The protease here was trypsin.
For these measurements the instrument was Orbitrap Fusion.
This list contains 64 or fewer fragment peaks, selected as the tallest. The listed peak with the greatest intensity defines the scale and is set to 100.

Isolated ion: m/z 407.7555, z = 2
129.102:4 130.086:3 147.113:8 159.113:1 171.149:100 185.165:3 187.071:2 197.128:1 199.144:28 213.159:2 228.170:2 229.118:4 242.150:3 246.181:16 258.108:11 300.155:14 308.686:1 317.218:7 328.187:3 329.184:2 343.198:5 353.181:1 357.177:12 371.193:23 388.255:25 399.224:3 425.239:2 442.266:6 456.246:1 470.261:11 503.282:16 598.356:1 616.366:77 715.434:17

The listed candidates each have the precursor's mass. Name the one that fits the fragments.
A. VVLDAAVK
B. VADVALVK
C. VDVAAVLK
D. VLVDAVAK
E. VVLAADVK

Answer A: VVLDAAVK.

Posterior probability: 0.99
Fragment assignments: 147.113 is y1, 246.181 is y2, 317.218 is y3, 388.255 is y4, 503.282 is y5, 616.366 is y6, 308.686 is y6 2+, 715.434 is y7, 199.144 is b2, 129.102 is y1-H2O, 130.086 is y1-NH3, 228.170 is y2-H2O, 598.356 is y6-H2O, 171.149 is a2, 185.165 is internal VL-CO, 187.071 is internal DA, 213.159 is internal VL, 229.118 is internal LD, 242.150 is internal AAV, 258.108 is internal DAA, 300.155 is internal LDA, 328.187 is internal VLD, 357.177 is internal DAAV, 371.193 is internal LDAA, 399.224 is internal VLDA